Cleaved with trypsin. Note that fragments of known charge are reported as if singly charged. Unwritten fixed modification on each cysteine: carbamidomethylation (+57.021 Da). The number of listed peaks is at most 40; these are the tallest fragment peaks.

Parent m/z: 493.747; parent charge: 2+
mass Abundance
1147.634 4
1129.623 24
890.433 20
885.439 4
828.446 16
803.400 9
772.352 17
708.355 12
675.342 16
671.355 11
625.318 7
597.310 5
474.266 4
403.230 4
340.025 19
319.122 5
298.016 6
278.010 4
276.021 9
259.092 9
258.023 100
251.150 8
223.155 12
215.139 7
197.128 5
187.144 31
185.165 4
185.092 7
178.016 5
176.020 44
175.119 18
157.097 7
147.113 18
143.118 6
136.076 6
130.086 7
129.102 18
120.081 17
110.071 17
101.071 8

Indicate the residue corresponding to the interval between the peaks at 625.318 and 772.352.
Taking the difference yields 147.034, in agreement with methionine (M) with oxidation, residue mass 147.035.

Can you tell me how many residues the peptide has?
The peptide has 8 residues.

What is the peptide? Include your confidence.
TLM[+15.9949]YDVTK (confidence 99%)

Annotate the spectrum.
129.102 -> y1-H2O, 130.086 -> y1-NH3, 136.076 -> Imm-Y, 147.113 -> y1, 187.144 -> a2, 197.128 -> b2-H2O, 215.139 -> b2, 625.318 -> y5, 708.355 -> y6-CH4SO, 772.352 -> y6, 885.439 -> y7

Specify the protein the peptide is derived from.
Mediator of RNA polymerase II transcription subunit 23 (LOC104219060, A0A1U7VNN0, Nicotiana sylvestris), residues 819 to 826 (shared; other genes: 4).

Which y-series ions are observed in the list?
y1, y5, y6 and y7.

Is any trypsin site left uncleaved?
It has none.

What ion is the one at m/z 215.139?
For m/z 215.139, the assignment is b2: the first 2 residues (TL), charge 1+.